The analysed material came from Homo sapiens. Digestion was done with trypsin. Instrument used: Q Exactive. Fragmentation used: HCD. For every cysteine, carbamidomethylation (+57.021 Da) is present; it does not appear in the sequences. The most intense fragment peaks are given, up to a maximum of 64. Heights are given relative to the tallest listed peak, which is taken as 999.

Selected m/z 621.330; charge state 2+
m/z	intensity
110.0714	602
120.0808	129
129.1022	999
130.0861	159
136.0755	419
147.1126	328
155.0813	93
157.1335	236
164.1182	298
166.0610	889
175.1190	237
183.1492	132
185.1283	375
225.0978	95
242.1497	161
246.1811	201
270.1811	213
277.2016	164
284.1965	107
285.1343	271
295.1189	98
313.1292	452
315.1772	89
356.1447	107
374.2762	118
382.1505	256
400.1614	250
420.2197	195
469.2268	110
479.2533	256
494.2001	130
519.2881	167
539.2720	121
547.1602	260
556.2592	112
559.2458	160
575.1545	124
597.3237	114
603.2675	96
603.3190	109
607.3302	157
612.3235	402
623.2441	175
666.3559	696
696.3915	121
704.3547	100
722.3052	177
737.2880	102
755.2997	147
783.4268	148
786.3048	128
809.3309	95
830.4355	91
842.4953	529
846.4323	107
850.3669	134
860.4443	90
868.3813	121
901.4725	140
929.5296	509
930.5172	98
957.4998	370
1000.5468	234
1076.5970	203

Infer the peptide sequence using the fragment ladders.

The neutral mass is 1240.645 Da for the 2+ precursor at m/z 621.330.

Starting from water plus a proton (19.018), the y series reads from the C-terminus:
y1 147.1126: +128.0948 = K
y2 246.1811: +99.0685 = V
y3 374.2762: +128.0951 = K
y? 842.4953: +468.2191 = a gap that this step does not resolve
y? 929.5296: +87.0343 = S
y? 1076.5970: +147.0674 = F
Delta (MH+ - last y): 165.06 = H with the terminal +27.99

b series | from N-terminus | start H+ (1.007):
b1 166.0610: +165.0537 = H with the terminal +27.99
b2 313.1292: +147.0682 = F
b3 400.1614: +87.0322 = S
b? 755.2997: +355.1383 = a gap that this step does not resolve
b? 868.3813: +113.0816 = L/I
Subtracting water and the last b ion from MH+: 355.26 = a gap that this step does not resolve

Combined: [Formyl]-HFS<355.1383>LKVK. These steps give only the mass of each gap. Any L could be I.

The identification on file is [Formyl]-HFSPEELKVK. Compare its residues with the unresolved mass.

PEE accounts for the 355.1383 gap (calc. 355.138).
Its calculated mass is 1240.645 Da, and the precursor gives 1240.645.

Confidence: 0.85
Peaks accounted for: 147.11 (y1) | 246.18 (y2) | 374.28 (y3) | 842.50 (y7) | 929.53 (y8) | 1076.60 (y9) | 166.06 (b1) | 313.13 (b2) | 400.16 (b3) | 755.30 (b6) | 868.38 (b7) | 129.10 (y1-H2O) | 130.09 (y1-NH3) | 295.12 (b2-H2O) | 382.15 (b3-H2O) | 737.29 (b6-H2O) | 850.37 (b7-H2O) | 539.27 (b9-H2O 2+) | 285.13 (a2) | 612.32 (precursor-H2O 2+) | 356.14 (PEE internal) | 469.23 (PEEL internal) | 597.32 (PEELK internal) | 696.39 (PEELKV internal) | 110.07 (immonium H) | 120.08 (immonium F)